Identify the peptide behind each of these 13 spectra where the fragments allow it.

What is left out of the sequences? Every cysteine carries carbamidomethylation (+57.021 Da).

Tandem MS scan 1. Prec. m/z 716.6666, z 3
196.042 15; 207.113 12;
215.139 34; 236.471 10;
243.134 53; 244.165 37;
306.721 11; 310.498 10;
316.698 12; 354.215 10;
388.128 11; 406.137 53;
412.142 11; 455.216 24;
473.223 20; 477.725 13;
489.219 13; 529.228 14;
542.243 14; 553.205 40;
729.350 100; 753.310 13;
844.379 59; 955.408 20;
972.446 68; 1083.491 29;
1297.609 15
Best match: LEETINNSFQQDGGENQPK
Posterior probability: 90%
Mods: none
Error: +0.6 ppm
Intensity explained: 61%
Taxon: Flavobacterium johnsoniae
Peak assignments:
mz,ion
244.17,y(2) +PK
729.35,y(7)
844.38,y(8) +D
972.45,y(9) +Q
243.13,b(2) +LE
473.22,b(4) +ET
354.22,y(3)-H2O
955.41,y(9)-NH3
542.24,y(10)-NH3++
455.22,b(4)-H2O
215.14,a(2)

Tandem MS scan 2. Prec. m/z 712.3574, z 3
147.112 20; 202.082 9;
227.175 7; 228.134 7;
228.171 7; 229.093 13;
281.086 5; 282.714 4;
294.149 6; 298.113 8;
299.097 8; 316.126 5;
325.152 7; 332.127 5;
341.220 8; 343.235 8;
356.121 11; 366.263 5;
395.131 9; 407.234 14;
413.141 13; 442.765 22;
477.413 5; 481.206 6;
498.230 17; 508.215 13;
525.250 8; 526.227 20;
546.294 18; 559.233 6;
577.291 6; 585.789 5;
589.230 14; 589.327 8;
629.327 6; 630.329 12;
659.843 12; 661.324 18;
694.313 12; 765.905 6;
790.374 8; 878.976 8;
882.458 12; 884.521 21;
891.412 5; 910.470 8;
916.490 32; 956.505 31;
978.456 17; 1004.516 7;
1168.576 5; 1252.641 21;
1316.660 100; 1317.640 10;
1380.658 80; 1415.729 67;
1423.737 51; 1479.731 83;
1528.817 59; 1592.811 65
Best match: GGSNGGLLVGATM[+15.9949]TQRPDLM[+15.9949]K
Posterior probability: 90%
Mods: oxidation on M13 and oxidation on M20
Error: -0.3 ppm
Intensity explained: 58%
Peak assignments:
mz,ion
147.11,y(1) +K
294.15,y(2) +M[+15.9949]
407.23,y(3) +L
1004.52,y(8)
1380.66,y(12)
1479.73,y(13) +V
1592.81,y(14) +L
910.47,y(17)++ +GGL
202.08,b(3) +GGS
316.13,b(4) +N
343.24,y(3)-CH4SO
1316.66,y(12)-CH4SO
1415.73,y(13)-CH4SO
1528.82,y(14)-CH4SO
298.11,b(4)-H2O
299.10,b(4)-NH3
356.12,b(5)-NH3
413.14,b(6)-NH3
525.25,b(7)-H2O
526.23,b(7)-NH3
228.13,int. GGL
229.09,int. NGG
341.22,int. GGLL

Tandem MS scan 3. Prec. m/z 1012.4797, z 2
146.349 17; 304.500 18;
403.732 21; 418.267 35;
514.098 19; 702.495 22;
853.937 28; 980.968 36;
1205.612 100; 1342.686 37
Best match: AYM[+15.9949]NSVHPDYNNAIASLK
Posterior probability: 60%
Peak assignments:
mz,ion
418.27,y(4)
1205.61,y(11)
1342.69,y(12) +H

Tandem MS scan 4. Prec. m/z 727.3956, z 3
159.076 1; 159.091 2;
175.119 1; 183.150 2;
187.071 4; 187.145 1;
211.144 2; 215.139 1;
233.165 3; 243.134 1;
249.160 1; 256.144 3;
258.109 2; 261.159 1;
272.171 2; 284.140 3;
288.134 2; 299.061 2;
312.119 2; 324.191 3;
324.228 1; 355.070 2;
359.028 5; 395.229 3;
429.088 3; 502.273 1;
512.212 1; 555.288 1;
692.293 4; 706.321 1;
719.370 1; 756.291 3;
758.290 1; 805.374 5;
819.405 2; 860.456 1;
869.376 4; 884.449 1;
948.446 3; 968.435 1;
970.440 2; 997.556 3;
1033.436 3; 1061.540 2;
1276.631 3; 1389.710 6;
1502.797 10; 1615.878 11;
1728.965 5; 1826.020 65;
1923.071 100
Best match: ADAPPLLLITGDRELEMLGR
Posterior probability: 99%
Mods: none
Error: -1.0 ppm
Intensity explained: 75%
Peak assignments:
mz,ion
175.12,y(1) +R
502.27,y(8)++
1276.63,y(11) +TGD
1389.71,y(12) +I
1502.80,y(13) +L
1615.88,y(14) +L
1728.97,y(15) +L
1826.02,y(16) +P
1923.07,y(17) +P
997.56,y(18)++ +A
187.07,b(2) +AD
258.11,b(3) +A
159.08,a(2)
183.15,int. PL-CO
187.15,int. IT-CO
211.14,int. PL
215.14,int. IT
243.13,int. EL
324.23,int. PLL

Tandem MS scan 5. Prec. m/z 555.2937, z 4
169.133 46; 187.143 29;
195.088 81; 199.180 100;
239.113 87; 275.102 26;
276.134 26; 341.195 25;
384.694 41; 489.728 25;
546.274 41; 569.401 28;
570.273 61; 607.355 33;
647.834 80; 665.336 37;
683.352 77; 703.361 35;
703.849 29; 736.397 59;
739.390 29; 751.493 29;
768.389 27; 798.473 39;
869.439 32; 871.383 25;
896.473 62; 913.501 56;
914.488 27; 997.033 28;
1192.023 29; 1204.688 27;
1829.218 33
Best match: M[+15.9949]IHATILQSDLDKEFSVVR
Posterior probability: 90%
Mods: oxidation on M1
Error: -0.3 ppm
Intensity explained: 25%
Taxon: Flavobacterium johnsoniae
Peak assignments:
mz,ion
607.36,y(5)
736.40,y(6) +E
647.83,y(11)++
570.27,b(5)
683.35,b(6) +I
665.34,b(6)-H2O

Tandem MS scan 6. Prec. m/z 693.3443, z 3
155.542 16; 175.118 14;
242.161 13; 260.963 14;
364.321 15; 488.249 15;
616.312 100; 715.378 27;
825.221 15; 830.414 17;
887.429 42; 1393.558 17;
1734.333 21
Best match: ITPM[+15.9949]TATAVTSTGDVGAAQNR
Posterior probability: 90%
Mods: oxidation on M4
Error: +0.0 ppm
Intensity explained: 66%
Taxon: Flavobacterium johnsoniae
Peak assignments:
mz,ion
175.12,y(1) +R
488.25,y(4) +AQN
616.31,y(6) +GA
715.38,y(7) +V
830.41,y(8) +D
887.43,y(9) +G

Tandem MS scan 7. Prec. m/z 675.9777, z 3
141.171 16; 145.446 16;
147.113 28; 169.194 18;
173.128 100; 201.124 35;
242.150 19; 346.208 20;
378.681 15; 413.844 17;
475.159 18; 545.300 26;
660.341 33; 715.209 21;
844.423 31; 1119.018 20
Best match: SLQGDGGIDFQM[+15.9949]TDAQAQK
Posterior probability: 90%
Mods: oxidation on M12
Error: +0.2 ppm
Intensity explained: 60%
Taxon: Flavobacterium johnsoniae
Peak assignments:
mz,ion
147.11,y(1) +K
346.21,y(3) +AQ
545.30,y(5) +AQ
660.34,y(6) +D
201.12,b(2) +SL
173.13,a(2)
242.15,int. LQ

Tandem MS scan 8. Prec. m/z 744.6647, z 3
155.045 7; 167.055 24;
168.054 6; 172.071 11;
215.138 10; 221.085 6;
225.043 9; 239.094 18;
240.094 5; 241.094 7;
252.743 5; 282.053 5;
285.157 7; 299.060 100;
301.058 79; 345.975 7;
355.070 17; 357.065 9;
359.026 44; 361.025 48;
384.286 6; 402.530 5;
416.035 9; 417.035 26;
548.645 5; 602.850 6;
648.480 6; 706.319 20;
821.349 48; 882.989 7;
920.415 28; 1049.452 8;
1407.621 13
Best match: GNIAM[+15.9949]NHAPNFEVDEECIR
Posterior probability: 90%
Mods: oxidation on M5
Error: -0.6 ppm
Intensity explained: 23%
Taxon: Flavobacterium johnsoniae
Peak assignments:
mz,ion
706.32,y(5)
821.35,y(6) +D
920.42,y(7) +V
1049.45,y(8) +E
1407.62,y(11) +PNF
172.07,b(2) +GN
285.16,b(3) +I
155.05,b(2)-NH3

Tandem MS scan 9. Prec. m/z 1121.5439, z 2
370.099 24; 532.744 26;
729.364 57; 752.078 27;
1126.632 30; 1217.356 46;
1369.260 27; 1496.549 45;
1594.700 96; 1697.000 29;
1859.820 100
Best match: GLIVHQGTDDFTTQPTGNAGGR
Posterior probability: 60%
Peak assignments:
mz,ion
729.36,y(8)
1594.70,y(16)
1859.82,y(18) +HQ

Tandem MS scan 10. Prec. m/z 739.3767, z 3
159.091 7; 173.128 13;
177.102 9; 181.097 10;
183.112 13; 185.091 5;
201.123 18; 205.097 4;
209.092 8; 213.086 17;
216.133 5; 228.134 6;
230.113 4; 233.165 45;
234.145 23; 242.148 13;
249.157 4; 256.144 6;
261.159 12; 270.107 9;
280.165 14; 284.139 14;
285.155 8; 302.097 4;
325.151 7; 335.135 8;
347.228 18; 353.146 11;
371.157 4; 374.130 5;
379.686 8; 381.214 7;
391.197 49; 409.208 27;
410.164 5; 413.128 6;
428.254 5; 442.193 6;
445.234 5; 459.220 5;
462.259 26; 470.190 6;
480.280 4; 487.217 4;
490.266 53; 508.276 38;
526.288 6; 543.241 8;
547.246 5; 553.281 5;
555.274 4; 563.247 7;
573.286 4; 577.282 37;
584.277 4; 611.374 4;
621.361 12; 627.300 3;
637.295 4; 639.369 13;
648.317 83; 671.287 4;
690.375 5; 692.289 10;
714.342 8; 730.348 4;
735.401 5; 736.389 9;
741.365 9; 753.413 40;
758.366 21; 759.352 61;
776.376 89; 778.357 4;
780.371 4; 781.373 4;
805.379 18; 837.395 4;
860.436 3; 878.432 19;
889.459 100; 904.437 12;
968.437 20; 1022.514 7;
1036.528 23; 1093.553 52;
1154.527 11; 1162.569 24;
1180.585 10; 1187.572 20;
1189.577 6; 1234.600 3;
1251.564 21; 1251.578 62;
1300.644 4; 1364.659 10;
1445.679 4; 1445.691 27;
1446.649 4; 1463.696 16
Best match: EPVTVLNPDGTGFIQADDLSK
Posterior probability: 99%
Mods: none
Error: +3.3 ppm
Intensity explained: 64%
Taxon: Flavobacterium johnsoniae
Peak assignments:
mz,ion
234.15,y(2) +SK
347.23,y(3) +L
462.26,y(4) +D
577.28,y(5) +D
648.32,y(6) +A
776.38,y(7) +Q
889.46,y(8) +I
445.23,y(8)++
1036.53,y(9) +F
1093.55,y(10) +G
1463.70,y(14)
526.29,b(5)
639.37,b(6) +L
753.41,b(7) +N
1022.51,b(10) +PDG
1180.59,b(12) +TG
216.13,y(2)-H2O
758.37,y(7)-H2O
759.35,y(7)-NH3
379.69,y(7)-H2O++
1234.60,y(12)-NH3
1445.69,y(14)-H2O
780.37,y(15)-H2O++
837.40,y(16)-NH3++
209.09,b(2)-H2O
409.21,b(4)-H2O
508.28,b(5)-H2O
621.36,b(6)-H2O
735.40,b(7)-H2O
736.39,b(7)-NH3
1162.57,b(12)-H2O
611.37,a(6)
173.13,int. VT-CO
177.10,int. GF-CO
183.11,int. VT-H2O
185.09,int. PD-CO
201.12,int. VT
205.10,int. GF
213.09,int. PD
228.13,int. LN
233.17,int. FI-CO
242.15,int. IQ
261.16,int. FI
270.11,int. PDG
302.10,int. ADD
371.16,int. PDGT

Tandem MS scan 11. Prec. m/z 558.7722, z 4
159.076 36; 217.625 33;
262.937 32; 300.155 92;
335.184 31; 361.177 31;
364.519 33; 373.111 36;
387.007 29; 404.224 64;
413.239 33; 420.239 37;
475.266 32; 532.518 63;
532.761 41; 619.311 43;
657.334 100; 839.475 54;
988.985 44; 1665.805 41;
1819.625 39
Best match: SANNINSTGFPEPPPYAGDKR
Posterior probability: 60%
Peak assignments:
mz,ion
475.27,y(4)
159.08,b(2) +SA

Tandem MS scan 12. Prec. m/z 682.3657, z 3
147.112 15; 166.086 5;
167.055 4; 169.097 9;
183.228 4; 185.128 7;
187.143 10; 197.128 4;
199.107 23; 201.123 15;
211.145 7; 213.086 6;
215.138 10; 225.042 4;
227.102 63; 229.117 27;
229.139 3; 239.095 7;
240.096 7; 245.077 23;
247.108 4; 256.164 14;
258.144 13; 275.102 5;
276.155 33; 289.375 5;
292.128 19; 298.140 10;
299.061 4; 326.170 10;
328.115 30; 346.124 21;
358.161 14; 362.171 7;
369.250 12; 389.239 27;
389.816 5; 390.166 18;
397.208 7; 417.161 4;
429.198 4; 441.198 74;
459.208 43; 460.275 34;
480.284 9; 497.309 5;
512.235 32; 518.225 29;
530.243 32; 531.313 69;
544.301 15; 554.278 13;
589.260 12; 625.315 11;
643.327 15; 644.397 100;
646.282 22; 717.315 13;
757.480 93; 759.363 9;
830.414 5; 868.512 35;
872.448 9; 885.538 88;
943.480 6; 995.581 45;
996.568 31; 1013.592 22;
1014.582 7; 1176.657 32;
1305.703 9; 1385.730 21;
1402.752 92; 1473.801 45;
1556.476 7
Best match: IDETIAPEYQQLLAALEK
Posterior probability: 99%
Mods: none
Error: +1.2 ppm
Intensity explained: 84%
Peak assignments:
mz,ion
147.11,y(1) +K
276.16,y(2) +E
389.24,y(3) +L
460.28,y(4) +A
531.31,y(5) +A
644.40,y(6) +L
757.48,y(7) +L
885.54,y(8) +Q
1013.59,y(9) +Q
1176.66,y(10) +Y
1305.70,y(11) +E
1402.75,y(12) +P
1473.80,y(13) +A
229.12,b(2) +ID
358.16,b(3) +E
459.21,b(4) +T
643.33,b(6) +IA
258.14,y(2)-H2O
868.51,y(8)-NH3
995.58,y(9)-H2O
996.57,y(9)-NH3
1385.73,y(12)-NH3
441.20,b(4)-H2O
554.28,b(5)-H2O
625.32,b(6)-H2O
201.12,a(2)
169.10,int. AP
185.13,int. IA
187.14,int. TI-CO
197.13,int. TI-H2O
199.11,int. PE-CO
215.14,int. TI
227.10,int. PE
245.08,int. DE
256.16,int. LAA
292.13,int. YQ
298.14,int. APE
328.12,int. DET-H2O
346.12,int. DET
369.25,int. LLAA
390.17,int. PEY
518.23,int. PEYQ
646.28,int. PEYQQ
759.36,int. PEYQQL

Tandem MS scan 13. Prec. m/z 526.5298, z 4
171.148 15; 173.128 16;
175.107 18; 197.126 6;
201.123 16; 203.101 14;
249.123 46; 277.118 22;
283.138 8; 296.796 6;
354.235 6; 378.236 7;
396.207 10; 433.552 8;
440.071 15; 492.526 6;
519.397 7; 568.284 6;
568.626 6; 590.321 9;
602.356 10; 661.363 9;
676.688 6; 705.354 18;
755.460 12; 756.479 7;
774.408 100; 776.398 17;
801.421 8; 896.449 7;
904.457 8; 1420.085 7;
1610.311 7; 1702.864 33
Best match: TTVVTDEHSYSKPELAVVK
Posterior probability: 90%
Mods: none
Error: +0.3 ppm
Intensity explained: 23%
Taxon: Flavobacterium johnsoniae
Peak assignments:
mz,ion
173.13,y(3)++ +VVK
755.46,y(7)
378.24,y(7)++
801.42,y(14)++
1702.86,y(15) +T
568.28,y(15)+++
203.10,b(2) +TT
175.11,a(2)

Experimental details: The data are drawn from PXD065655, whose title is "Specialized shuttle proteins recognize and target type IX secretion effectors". Sample source (organism): Flavobacterium johnsoniae. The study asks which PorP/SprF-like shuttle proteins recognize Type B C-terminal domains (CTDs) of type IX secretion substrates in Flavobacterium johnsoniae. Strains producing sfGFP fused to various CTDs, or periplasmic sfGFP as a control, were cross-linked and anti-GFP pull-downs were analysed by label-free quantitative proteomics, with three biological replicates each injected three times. Proteins were digested with trypsin. Spectra from Q Exactive Plus. Fragment m/z values are singly charged equivalents where a charge could be assigned, and as recorded otherwise.